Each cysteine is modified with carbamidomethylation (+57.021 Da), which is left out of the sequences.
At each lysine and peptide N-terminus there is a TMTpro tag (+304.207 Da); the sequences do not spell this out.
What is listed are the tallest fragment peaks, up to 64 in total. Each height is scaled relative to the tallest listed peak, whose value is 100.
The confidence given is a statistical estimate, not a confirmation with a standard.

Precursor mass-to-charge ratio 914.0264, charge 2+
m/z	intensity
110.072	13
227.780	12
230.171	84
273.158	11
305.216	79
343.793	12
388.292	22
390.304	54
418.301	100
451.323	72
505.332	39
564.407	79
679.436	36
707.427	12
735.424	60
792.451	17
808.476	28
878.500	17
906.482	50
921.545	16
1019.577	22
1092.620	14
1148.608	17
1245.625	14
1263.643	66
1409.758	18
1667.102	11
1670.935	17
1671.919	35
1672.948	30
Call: LSTEGNLEDLK - 99%
PTMs: only the fixed ones
Chemical formula: C67[13C]14H137N15[15N]4O27
Explained intensity: 75%
Bond coverage: 9 of 10
Taxon: Mus musculus
Order taken from the database: T3-E4
Assigned peaks:
418.301	b1
564.407	y2
305.216	cleaved tag
451.323	y1
1263.643	b9
735.424	b4
390.304	a1
906.482	b6
505.332	b2
679.436	y3
808.476	y4
1019.577	b7
1409.758	y10
1148.608	b8
792.451	b5
921.545	y5
1245.625	b9-18
1092.620	y7
707.427	a4

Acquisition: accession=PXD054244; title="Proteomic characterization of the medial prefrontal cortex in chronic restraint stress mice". The sample was taken from Mus musculus. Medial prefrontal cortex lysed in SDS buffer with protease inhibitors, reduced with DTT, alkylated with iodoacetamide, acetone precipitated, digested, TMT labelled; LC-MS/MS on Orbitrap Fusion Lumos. The sample: material: medial prefrontal cortex. The enzyme used for digestion was trypsin. Recorded on Orbitrap Fusion Lumos.